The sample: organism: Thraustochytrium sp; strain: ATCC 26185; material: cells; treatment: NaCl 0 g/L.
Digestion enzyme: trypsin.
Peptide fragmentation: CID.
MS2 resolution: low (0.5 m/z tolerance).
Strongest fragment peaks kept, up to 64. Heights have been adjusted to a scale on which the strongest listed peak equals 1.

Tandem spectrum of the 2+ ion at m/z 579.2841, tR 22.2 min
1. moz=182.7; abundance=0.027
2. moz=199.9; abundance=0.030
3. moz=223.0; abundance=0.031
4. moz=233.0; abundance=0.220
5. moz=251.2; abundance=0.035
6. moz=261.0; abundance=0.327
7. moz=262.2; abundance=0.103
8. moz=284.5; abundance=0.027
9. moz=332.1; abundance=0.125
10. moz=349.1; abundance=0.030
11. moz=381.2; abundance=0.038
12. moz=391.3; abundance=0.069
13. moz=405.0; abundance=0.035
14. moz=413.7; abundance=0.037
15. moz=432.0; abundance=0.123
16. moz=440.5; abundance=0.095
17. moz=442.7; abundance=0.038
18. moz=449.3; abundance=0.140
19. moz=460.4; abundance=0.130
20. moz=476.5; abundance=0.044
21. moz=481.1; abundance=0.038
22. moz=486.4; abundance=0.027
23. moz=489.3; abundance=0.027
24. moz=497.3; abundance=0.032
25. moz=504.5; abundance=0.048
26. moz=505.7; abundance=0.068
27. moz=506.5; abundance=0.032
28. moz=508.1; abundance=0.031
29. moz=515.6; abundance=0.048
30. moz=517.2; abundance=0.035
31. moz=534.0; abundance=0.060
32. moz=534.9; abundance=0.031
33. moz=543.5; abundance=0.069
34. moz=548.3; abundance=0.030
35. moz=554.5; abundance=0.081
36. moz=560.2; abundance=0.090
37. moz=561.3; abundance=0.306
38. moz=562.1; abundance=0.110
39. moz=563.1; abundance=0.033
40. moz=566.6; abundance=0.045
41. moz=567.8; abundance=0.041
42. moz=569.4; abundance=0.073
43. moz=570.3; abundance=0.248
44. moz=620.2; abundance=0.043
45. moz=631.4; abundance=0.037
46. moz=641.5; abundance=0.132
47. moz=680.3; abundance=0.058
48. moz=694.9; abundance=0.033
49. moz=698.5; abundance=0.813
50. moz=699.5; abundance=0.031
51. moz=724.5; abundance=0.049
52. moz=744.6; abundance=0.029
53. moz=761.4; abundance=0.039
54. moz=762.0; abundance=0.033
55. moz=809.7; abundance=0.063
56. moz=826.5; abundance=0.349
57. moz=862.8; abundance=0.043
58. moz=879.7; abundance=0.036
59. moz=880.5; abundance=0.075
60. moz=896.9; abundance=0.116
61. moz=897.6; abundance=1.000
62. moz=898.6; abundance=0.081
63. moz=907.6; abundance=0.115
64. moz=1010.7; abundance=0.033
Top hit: FLAQGSYESR [0.99]
Molecular formula: C51H76N14O17
Calculated mass: 1156.5513 Da
Precursor error: +2.0 ppm
Explained intensity: 61%
Bond coverage: 7 of 9
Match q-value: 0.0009
Precursor neutral mass: 1156.554 Da
Residues whose order the peaks leave open: E8-R10
Identified fragments: {"a2+": 233.0, "b2+": 261.0, "b3+": 332.1, "y3+": 391.3, "y8-H2O++": 440.5, "y8++": 449.3, "b4+": 460.4, "y4+": 554.5, "precursor-H2O++": 570.3, "y5+": 641.5, "y6+": 698.5, "y6+ 13C": 699.5, "y7+": 826.5, "y8-NH3+": 880.5, "y8+": 897.6, "y8+ 13C": 898.6, "y9+": 1010.7}